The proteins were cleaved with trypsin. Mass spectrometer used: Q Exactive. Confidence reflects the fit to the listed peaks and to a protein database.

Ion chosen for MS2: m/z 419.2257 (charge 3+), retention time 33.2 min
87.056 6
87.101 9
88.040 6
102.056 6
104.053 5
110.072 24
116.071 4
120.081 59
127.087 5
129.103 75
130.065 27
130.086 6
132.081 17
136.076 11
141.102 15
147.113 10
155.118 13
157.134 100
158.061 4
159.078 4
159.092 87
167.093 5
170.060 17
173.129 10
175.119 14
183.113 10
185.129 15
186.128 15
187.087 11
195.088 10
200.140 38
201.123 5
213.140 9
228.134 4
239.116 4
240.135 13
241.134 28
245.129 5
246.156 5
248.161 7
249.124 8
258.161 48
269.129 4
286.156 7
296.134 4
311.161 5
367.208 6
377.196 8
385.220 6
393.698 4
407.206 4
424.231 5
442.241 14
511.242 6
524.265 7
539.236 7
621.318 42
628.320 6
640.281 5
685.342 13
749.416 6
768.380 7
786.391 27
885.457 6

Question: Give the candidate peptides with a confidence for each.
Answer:
* AIWVTGWGHTK | 99%

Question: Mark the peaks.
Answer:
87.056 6 none
87.101 9 none
88.040 6 none
102.056 6 none
104.053 5 none
110.072 24 imm H
116.071 4 y2-NH3++
120.081 59 none
127.087 5 none
129.103 75 y1-H2O
130.065 27 none
130.086 6 y1-NH3
132.081 17 none
136.076 11 none
141.102 15 none
147.113 10 y1
155.118 13 none
157.134 100 a2
158.061 4 none
159.078 4 none
159.092 87 imm W
167.093 5 none
170.060 17 none
173.129 10 none
175.119 14 none
183.113 10 none
185.129 15 b2
186.128 15 none
187.087 11 none
195.088 10 none
200.140 38 none
201.123 5 none
213.140 9 none
228.134 4 none
239.116 4 none
240.135 13 none
241.134 28 none
245.129 5 none
246.156 5 none
248.161 7 y2
249.124 8 none
258.161 48 none
269.129 4 none
286.156 7 none
296.134 4 int(GHT)
311.161 5 none
367.208 6 y3-H2O
377.196 8 none
385.220 6 y3
393.698 4 y7++
407.206 4 none
424.231 5 y4-H2O
442.241 14 y4
511.242 6 none
524.265 7 none
539.236 7 none
621.318 42 none
628.320 6 y5
640.281 5 none
685.342 13 y6
749.416 6 none
768.380 7 y7-H2O
786.391 27 y7
885.457 6 y8

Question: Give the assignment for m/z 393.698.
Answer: m/z 393.698 represents y7++, namely the last 7 residues (TGWGHTK), charge 2+.

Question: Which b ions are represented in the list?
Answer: b2.

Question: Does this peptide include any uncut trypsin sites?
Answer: None present.